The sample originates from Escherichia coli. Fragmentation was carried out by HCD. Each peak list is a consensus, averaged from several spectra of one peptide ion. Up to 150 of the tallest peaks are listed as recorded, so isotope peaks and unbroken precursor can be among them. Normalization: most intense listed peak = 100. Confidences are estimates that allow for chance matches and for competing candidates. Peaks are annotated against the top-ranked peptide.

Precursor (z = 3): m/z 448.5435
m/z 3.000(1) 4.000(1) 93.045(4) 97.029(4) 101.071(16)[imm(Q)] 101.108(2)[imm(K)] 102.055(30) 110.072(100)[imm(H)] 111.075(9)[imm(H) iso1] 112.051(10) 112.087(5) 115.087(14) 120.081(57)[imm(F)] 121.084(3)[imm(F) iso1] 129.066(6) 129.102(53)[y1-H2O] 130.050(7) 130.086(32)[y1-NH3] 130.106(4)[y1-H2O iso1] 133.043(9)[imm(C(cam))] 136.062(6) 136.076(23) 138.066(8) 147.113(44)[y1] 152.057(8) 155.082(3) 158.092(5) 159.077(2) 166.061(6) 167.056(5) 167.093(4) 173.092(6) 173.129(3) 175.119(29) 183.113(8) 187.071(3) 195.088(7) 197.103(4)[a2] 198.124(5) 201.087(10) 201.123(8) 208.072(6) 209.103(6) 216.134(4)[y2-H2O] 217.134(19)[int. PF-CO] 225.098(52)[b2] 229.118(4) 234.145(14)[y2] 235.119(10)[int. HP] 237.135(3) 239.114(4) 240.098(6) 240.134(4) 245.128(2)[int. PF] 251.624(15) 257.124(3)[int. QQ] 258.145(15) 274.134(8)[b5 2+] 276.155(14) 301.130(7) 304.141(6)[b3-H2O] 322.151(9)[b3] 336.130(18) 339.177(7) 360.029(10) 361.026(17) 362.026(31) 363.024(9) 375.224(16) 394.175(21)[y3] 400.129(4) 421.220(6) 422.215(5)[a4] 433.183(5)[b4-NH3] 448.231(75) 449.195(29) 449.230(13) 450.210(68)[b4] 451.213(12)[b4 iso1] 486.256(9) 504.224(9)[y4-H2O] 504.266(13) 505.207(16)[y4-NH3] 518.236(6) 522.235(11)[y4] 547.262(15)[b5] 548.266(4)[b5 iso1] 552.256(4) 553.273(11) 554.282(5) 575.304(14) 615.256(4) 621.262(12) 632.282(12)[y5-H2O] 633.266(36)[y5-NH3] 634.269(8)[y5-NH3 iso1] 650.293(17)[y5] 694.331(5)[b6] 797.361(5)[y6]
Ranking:
1) SHPQPFQQC(cam)SK | almost certain
Theoretical neutral mass: 1342.6088 Da; Intensity explained: 53%; Cleavages seen: 9 of 10; Source protein: Bifunctional chorismate mutase/prephenate dehydratase (pheA, P0A9J8); Residues: 208-218; Taxon: Escherichia coli; Stretches of unproven order: S1-H2